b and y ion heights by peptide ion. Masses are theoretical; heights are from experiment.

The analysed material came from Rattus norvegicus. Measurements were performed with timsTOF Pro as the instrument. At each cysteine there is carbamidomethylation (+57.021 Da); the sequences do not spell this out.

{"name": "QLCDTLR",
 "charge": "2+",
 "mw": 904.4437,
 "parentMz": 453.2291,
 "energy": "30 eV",
 "mz": [288.20,389.25,504.28,517.21,618.26,664.31,731.34,777.39],
 "intensity": [26.6,70.2,83.0,38.3,32.4,100.0,18.6,67.0],
 "label": ["y(2)","y(3)","y(4)","b(4)","b(5)","y(5)","b(6)","y(6)"]}

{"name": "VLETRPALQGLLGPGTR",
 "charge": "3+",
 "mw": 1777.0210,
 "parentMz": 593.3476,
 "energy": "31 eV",
 "mz": [385.73,487.26,533.31,589.85,599.35,600.35,718.92,770.45,783.44,839.98,898.51,1065.61],
 "intensity": [100.0,72.3,98.0,85.2,58.4,34.6,34.6,64.4,81.2,50.5,38.6,80.2],
 "label": ["y(8)^2","y(5)","b(10)^2","b(11)^2","b(5)","y(6)","y(14)^2","y(8)","y(15)^2","y(16)^2","y(9)","b(10)"]}

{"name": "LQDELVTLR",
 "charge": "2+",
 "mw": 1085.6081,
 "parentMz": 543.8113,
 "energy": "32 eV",
 "mz": [242.15,357.18,389.25,486.22,488.32,601.40,730.45,845.47,973.53],
 "intensity": [48.9,100.0,35.7,36.8,45.0,6.0,62.1,57.7,33.0],
 "label": ["b(2)","b(3)","y(3)","b(4)","y(4)","y(5)","y(6)","y(7)","y(8)"]}

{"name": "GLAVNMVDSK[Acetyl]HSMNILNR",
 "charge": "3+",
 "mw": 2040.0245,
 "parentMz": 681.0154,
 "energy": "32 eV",
 "mz": [289.16,341.22,402.25,455.26,492.76,586.30,621.32,629.37,678.84,685.37,728.37,760.41,793.89,847.45,850.91,900.45,935.97,984.50,992.51,1154.61,1241.64],
 "intensity": [40.0,32.9,50.6,23.5,54.1,6.5,53.5,25.3,49.4,45.3,28.8,21.8,76.5,28.8,72.9,29.4,100.0,41.8,71.2,25.9,12.9],
 "label": ["y(2)","b(4)","y(3)","b(5)","y(8)^2","b(6)","y(10)^2","y(5)","y(11)^2","b(7)","y(12)^2","y(6)","y(13)^2","y(7)","y(14)^2","y(15)^2","y(16)^2","y(8)","y(17)^2","y(9)","y(10)"]}

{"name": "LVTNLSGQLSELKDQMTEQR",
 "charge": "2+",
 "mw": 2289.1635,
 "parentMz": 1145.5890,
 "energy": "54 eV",
 "mz": [533.27,628.37,664.31,792.37,813.45,907.39,1013.56,1148.57,1277.62,1364.65],
 "intensity": [57.3,57.3,45.1,56.1,54.9,100.0,24.4,37.8,58.5,14.6],
 "label": ["y(4)","b(6)","y(5)","y(6)","b(8)","y(7)","b(10)","y(9)","y(10)","y(11)"]}

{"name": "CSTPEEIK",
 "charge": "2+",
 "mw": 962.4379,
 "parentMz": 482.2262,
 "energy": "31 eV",
 "mz": [260.20,349.12,389.24,518.28,575.21,615.33,704.26,716.38,803.41],
 "intensity": [9.9,18.2,15.5,2.7,2.7,100.0,25.6,21.4,22.7],
 "label": ["y(2)","b(3)","y(3)","y(4)","b(5)","y(5)","b(6)","y(6)","y(7)"]}

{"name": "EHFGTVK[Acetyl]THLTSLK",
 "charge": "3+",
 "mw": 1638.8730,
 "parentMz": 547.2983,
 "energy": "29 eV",
 "mz": [267.11,349.71,414.18,448.28,471.20,485.29,534.82,561.36,572.25,585.35,613.86,647.33,687.39,690.85,698.42,747.39,755.92,799.47,942.47,969.57,1068.64],
 "intensity": [47.9,100.0,56.4,23.4,40.2,41.6,36.8,33.0,28.2,35.4,75.1,31.6,82.8,35.4,30.2,27.8,4.3,30.6,32.5,46.9,23.0],
 "label": ["b(2)","y(6)^2","b(3)","y(4)","b(4)","y(8)^2","y(9)^2","y(5)","b(5)","y(10)^2","y(11)^2","b(11)^2","y(12)^2","b(12)^2","y(6)","b(13)^2","y(13)^2","y(7)","b(8)","y(8)","y(9)"]}

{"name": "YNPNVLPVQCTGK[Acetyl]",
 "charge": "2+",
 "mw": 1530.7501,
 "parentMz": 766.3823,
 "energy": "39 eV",
 "mz": [246.14,278.11,347.19,375.17,489.21,507.22,588.28,635.28,701.36,734.35,798.41,831.40,897.48,944.49,1025.54,1043.56,1185.57,1254.65,1286.62],
 "intensity": [28.0,18.6,35.7,16.0,20.3,40.3,48.9,49.7,63.4,13.7,10.3,100.0,18.3,32.6,16.9,23.7,14.9,10.6,5.4],
 "label": ["y(2)","b(2)","y(3)","b(3)","b(4)","y(4)","b(5)","y(5)","b(6)","y(6)","b(7)","y(7)","b(8)","y(8)","b(9)","y(9)","b(10)","y(11)","b(11)"]}

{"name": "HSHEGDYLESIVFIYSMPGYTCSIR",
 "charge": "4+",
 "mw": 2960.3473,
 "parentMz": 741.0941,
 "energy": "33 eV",
 "mz": [477.23,542.75,684.31,757.85,799.38,826.31,856.40,939.44,953.45,1268.55],
 "intensity": [91.2,100.0,69.6,73.5,12.7,29.4,66.7,54.9,81.4,30.4],
 "label": ["y(8)^2","y(9)^2","b(12)^2","b(13)^2","y(6)","b(7)","y(7)","b(16)^2","y(8)","b(11)"]}

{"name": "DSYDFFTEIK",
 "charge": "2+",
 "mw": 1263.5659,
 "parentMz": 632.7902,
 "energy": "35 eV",
 "mz": [203.07,260.20,366.13,389.24,481.16,490.29,628.22,637.36,775.29,784.42,876.34,899.45,1005.38,1062.51,1118.47,1149.55],
 "intensity": [3.4,17.6,14.8,8.3,25.7,53.2,7.4,57.1,4.6,73.0,2.8,100.0,2.6,22.1,2.6,3.3],
 "label": ["b(2)","y(2)","b(3)","y(3)","b(4)","y(4)","b(5)","y(5)","b(6)","y(6)","b(7)","y(7)","b(8)","y(8)","b(9)","y(9)"]}